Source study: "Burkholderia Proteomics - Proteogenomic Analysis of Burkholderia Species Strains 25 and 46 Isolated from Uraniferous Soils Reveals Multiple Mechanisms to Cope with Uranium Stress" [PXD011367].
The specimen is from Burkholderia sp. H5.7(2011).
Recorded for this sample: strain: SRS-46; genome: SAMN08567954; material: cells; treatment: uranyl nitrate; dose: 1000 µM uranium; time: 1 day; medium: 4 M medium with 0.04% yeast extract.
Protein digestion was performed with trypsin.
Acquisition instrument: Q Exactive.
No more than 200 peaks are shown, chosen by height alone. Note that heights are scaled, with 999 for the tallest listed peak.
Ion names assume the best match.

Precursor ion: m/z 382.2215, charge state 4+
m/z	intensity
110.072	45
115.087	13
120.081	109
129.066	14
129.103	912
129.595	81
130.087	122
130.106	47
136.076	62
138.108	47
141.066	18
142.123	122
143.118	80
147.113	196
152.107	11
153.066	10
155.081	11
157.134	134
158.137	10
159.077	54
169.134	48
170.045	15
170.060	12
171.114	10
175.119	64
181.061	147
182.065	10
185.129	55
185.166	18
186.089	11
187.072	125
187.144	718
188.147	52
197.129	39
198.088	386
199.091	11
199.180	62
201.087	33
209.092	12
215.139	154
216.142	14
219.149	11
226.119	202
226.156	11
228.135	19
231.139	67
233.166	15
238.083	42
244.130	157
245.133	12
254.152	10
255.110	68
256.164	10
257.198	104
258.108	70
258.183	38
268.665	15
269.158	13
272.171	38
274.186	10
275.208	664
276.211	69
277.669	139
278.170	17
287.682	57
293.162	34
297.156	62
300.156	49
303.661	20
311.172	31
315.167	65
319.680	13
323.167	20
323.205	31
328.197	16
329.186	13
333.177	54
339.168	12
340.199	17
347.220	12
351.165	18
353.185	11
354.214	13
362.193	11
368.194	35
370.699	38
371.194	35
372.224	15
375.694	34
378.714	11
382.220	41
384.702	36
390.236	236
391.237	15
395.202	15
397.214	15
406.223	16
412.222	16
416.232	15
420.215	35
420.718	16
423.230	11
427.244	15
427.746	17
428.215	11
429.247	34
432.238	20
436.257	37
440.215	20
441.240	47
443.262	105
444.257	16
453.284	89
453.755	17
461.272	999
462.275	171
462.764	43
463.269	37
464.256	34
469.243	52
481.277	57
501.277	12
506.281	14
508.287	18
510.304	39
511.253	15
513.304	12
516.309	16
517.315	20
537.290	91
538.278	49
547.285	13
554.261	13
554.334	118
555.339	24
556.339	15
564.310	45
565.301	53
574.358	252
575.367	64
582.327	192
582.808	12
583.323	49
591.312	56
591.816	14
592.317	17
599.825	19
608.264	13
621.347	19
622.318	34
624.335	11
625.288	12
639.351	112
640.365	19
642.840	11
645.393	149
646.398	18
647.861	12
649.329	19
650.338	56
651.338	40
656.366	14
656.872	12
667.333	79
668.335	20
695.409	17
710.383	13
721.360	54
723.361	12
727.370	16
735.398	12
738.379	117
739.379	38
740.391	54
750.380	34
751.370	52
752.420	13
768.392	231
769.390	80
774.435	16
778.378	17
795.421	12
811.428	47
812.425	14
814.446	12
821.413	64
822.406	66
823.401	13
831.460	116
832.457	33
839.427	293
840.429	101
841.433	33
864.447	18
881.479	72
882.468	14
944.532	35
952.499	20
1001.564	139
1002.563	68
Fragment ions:
mz,ion
147.113,y1
333.177,y3
461.272,y4
231.139,y4++
574.358,y5
287.682,y5++
186.089,b2
839.427,b8
129.103,y1-H2O
130.087,y1-NH3
315.167,y3-H2O
443.262,y4-H2O
368.194,b4-H2O
481.277,b5-H2O
821.413,b8-H2O
822.406,b8-NH3
811.428,a8
382.220,precursor++++
130.106,y1-H2O iso1
462.275,y4 iso1
812.425,a8 iso1
840.429,b8 iso1
841.433,b8 iso2
Leading candidate: QGVTLAPD(+57.02)LLKDAK
Probability correct: 0.35
Alternatives: anything else [0.65]
Neutral mass: 1524.857 Da